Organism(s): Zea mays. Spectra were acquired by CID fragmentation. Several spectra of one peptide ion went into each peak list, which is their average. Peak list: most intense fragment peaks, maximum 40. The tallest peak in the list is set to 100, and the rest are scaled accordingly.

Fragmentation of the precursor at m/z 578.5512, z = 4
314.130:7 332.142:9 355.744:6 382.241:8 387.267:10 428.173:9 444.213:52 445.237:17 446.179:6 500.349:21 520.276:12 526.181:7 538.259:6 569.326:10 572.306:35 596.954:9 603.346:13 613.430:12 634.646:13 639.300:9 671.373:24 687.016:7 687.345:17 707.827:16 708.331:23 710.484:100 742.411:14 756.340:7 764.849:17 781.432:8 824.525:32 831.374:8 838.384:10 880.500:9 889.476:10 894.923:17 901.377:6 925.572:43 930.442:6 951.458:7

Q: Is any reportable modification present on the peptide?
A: None.

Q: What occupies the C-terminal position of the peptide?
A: It is arginine (R).

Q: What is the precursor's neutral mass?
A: A neutral mass of 2310.176 Da follows from (m/z − 1.00728) × 4.

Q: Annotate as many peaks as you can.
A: 444.213 is y4, 572.306 is y5, 671.373 is y6, 708.331 is y13++ iso1, 445.237 is y8++, 894.923 is y16++, 764.849 is y14++, 707.827 is y13++, 742.411 is y7, 634.646 is y17+++, 838.384 is y15++, 889.476 is y8, 639.300 is y12++, 596.954 is y16+++, 382.241 is int. VKPG, 951.458 is y17++, 756.340 is y14-NH3++

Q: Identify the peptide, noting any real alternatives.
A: GPVGVILFNHSDADFAVKPGDR [99%]

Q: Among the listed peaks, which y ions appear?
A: y4, y5, y6, y7, y8, y12, y13, y14, y15, y16 and y17.

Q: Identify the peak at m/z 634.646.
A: At m/z 634.646 the ion is y17+++, which denotes the last 17 residues (ILFNHSDADFAVKPGDR), charge 3+.